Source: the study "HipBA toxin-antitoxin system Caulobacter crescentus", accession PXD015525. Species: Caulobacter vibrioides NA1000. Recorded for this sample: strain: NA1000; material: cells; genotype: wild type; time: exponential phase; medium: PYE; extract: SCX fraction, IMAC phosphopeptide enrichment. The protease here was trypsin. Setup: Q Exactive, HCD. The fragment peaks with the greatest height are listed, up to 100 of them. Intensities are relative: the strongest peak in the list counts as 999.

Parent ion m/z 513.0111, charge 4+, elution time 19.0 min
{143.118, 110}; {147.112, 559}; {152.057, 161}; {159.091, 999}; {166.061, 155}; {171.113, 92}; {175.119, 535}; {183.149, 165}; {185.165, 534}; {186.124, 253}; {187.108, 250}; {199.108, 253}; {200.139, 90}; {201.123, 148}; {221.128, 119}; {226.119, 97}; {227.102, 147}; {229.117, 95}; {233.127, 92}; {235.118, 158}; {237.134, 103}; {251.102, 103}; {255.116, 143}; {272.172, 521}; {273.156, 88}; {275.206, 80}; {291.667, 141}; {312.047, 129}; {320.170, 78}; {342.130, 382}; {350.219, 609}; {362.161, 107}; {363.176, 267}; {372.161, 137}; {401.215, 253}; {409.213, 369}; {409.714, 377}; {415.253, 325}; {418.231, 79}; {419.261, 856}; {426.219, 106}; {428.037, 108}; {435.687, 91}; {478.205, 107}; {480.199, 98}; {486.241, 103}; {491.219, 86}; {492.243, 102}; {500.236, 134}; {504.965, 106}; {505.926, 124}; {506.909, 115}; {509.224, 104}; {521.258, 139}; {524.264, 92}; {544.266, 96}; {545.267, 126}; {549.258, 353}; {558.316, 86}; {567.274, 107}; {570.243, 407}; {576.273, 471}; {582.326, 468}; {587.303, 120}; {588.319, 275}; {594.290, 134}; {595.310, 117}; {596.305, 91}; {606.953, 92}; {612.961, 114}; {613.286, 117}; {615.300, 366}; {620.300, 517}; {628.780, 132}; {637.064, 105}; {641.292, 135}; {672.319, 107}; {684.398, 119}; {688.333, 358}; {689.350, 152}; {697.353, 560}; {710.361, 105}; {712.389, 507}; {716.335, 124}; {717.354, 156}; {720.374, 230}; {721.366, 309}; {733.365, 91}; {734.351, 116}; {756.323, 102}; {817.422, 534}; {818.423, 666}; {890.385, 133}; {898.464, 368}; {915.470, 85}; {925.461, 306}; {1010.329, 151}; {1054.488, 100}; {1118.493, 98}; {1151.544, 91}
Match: IVHPQHWPEDLDYSGKK [99%]
Calculated mass: 2048.0116 Da; Mass error: +1.8 ppm; Bonds covered: 13 of 16; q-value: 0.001; Organism: Caulobacter vibrioides; Precursor neutral mass: 2048.015 Da; Order not fixed by the main ion series: I1-V2, P4-Q5, S14-G15
Marked peaks:
147.112 → y1
159.091 → imm. W
185.165 → a2
273.156 → int SGK
275.206 → y2
291.667 → y5++
342.130 → int PED
350.219 → b3
363.176 → int HPQ
419.261 → y4
492.243 → y12+++
500.236 → int HPQH
544.266 → b13+++
549.258 → int PQHW
567.274 → y14+++
570.243 → int PEDLD
576.273 → y10++
582.326 → y5
612.961 → y15+++
620.300 → b10++
684.398 → a6
697.353 → y6
712.389 → b6
734.351 → b12++
898.464 → b7
925.461 → y8
1054.488 → y9
1151.544 → y10